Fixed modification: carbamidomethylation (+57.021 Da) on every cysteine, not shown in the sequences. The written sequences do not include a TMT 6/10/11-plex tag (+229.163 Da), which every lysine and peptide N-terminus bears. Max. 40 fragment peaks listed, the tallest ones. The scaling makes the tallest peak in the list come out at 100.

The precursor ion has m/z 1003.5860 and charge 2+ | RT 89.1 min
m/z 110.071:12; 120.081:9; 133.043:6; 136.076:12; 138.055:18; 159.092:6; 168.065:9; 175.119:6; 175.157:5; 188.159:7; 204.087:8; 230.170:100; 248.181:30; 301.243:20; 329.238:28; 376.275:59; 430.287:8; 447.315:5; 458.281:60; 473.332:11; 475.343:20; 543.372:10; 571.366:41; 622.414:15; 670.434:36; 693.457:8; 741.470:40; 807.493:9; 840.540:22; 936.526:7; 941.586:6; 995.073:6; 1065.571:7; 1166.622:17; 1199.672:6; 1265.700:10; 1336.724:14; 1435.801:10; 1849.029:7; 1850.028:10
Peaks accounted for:
* 120.081 = immonium F
* 230.170 = whole tag
* 301.243 = a1
* 329.238 = b1
* 376.275 = y1
* 430.287 = a2
* 458.281 = b2
* 475.343 = y2
* 543.372 = a3
* 571.366 = b3
* 622.414 = y3
* 670.434 = b4
* 693.457 = y4
* 741.470 = b5
* 807.493 = y5
* 840.540 = b6
* 936.526 = y6
* 941.586 = b7
* 995.073 = parent-NH3^2+
* 1065.571 = y7
* 1166.622 = y8
* 1199.672 = b9
* 1265.700 = y9
* 1336.724 = y10
* 1435.801 = y11
Top hit: VEIVAVTEENAFVK
Match probability: 99%
Lower-ranked matches: none
Error: +3.6 ppm
Share of listed intensity explained: 79%
Backbone bonds with an ion: 13 of 13
Source protein: Complement component 5 (C5, A0A0F6QMJ3)
Protein positions: 1561-1574
Protein's organism: Bos taurus

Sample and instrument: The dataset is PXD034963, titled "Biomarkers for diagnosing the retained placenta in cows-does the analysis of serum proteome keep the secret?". Sample origin: Bos taurus. Conditions of this sample: material: serum; time: 12-24 h after calving; mixed groups: retained placenta and physiologic puerperium samples plus pooled internal standard. Protease for the digest: trypsin. MS used: Q Exactive.